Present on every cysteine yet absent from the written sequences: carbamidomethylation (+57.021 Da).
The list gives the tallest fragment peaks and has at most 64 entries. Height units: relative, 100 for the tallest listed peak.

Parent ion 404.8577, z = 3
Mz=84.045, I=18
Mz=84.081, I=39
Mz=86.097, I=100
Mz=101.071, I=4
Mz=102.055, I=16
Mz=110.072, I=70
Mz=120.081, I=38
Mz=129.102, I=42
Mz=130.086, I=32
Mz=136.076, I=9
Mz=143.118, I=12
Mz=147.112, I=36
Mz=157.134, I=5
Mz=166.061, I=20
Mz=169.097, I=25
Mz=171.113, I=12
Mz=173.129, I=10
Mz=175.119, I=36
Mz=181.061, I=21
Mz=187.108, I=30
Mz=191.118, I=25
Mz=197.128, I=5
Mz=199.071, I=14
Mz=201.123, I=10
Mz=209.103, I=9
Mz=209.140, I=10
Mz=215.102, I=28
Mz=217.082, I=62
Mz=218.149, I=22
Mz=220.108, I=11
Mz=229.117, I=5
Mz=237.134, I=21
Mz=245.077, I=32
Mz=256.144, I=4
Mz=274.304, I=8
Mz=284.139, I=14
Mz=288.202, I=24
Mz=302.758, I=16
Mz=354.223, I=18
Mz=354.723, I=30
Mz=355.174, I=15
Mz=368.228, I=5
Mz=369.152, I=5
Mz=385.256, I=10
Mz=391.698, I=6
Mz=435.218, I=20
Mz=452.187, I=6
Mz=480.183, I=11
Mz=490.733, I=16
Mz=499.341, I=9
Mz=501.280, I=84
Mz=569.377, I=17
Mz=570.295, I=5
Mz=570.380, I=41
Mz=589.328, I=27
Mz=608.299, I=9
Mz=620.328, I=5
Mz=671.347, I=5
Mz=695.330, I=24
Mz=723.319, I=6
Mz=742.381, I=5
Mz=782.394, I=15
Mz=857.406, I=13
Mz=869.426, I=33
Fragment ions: y1 = 147.112, y2 = 218.149, y4 = 501.280, y7 = 782.394, y7^2 = 391.698, y8 = 869.426, y8^2 = 435.218, b2 = 215.102, y1-H2O = 129.102, y1-NH3 = 130.086, y2-NH3 = 201.123, y9-H2O^2 = 490.733, a2 = 187.108, int(PWA) = 355.174, int(SGSH) = 369.152, immonium E-H2O = 84.045, immonium K-NH3 = 84.081, immonium E = 102.055, immonium H = 110.072
Candidate sequences:
1. VDESGSHPWAK: 90%
Modified residues: none; Calculated monoisotopic mass: 1211.5571 Da; Matched intensity: 40%; Bonds covered: 6 of 10; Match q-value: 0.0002; Precursor neutral mass: 1211.551 Da; Stretches of unproven order: V1-D2, G5-H7, P8-W9

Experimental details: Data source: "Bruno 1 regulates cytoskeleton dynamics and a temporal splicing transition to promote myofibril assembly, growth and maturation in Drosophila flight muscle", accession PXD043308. The sample was prepared from Drosophila melanogaster. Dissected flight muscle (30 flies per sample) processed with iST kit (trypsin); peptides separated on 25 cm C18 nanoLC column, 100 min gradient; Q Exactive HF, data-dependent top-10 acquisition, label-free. Recorded for this sample: material: flight muscle. Enzyme: trypsin. For these measurements the instrument was Q Exactive HF and fragmentation was done by HCD.